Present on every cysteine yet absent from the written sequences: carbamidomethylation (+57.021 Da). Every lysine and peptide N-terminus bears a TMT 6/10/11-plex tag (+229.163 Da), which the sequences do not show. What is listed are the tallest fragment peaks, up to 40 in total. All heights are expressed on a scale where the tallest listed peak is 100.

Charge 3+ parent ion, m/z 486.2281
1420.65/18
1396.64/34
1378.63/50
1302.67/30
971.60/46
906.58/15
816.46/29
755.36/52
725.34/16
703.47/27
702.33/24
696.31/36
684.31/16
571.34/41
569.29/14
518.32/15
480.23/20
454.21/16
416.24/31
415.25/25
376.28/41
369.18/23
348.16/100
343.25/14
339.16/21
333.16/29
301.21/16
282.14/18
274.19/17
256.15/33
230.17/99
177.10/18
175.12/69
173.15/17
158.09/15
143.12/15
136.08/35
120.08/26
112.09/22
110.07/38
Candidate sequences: unassigned
Precursor neutral mass: 1455.662 Da

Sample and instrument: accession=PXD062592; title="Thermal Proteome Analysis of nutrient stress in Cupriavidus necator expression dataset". Taxon: Cupriavidus necator H16. Recorded for this sample: strain: H16; material: cells. Digest: trypsin. The peptides were measured on Q Exactive. Peaks come from MaxQuant's processed lists, in which most multiply charged fragments are given as 1+.